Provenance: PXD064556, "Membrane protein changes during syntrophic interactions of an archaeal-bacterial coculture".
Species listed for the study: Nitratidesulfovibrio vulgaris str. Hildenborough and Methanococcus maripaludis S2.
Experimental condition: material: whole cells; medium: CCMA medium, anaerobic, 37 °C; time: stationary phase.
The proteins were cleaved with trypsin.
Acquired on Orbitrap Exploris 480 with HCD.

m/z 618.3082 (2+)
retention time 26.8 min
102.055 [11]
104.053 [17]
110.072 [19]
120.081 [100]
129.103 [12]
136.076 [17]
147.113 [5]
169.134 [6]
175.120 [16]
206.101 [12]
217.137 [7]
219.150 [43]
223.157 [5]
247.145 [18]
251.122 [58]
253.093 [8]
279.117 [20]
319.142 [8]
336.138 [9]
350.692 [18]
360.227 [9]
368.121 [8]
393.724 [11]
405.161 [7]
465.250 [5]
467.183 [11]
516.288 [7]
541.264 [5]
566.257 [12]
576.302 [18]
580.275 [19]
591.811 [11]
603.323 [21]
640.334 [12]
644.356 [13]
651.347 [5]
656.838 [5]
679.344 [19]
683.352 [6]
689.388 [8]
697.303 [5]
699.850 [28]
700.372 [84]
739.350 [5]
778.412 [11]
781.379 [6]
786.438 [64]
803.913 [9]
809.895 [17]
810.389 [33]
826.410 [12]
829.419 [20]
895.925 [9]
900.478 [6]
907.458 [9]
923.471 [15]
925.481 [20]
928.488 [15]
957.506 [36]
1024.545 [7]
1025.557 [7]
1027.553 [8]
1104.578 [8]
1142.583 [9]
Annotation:
| m/z | ion |
|---|---|
| 147.11 | y1 +K |
| 360.23 | y3 +NV |
| 576.30 | y5 +SE |
| 689.39 | y6 +L |
| 786.44 | y7 +P |
| 393.72 | y7(2+) |
| 900.48 | y8 +N |
| 957.51 | y9 +G |
| 1104.58 | y10 +F |
| 279.12 | b2 +MF |
| 336.14 | b3 +G |
| 129.10 | y1-H2O |
| 251.12 | a2 |
| 319.14 | internal FGN |
| 541.26 | internal PLSEN |
| 640.33 | internal PLSENV |
| 102.06 | E immonium |
| 104.05 | M immonium |
| 120.08 | F immonium |
Candidate peptides:
1. MFGNPLSENVK (prob. 0.90)
PTMs: none
Formula: C54H86N14O17S
Mass error: +0.2 ppm
Cleavages seen: 8 of 10
Measured neutral mass: 1234.602 Da
Order not shown by the fragments: S7-E8, N9-V10
Probably mixed in: FVLVDHDVVEPSNLNR, 3+, precursor 618.33. Ions: y1 175.12, b2 247.15, y4 516.29, y5 603.32, b7 826.41, y7 829.42, b8 925.48, y8 928.49, y9 1027.55, y10 1142.58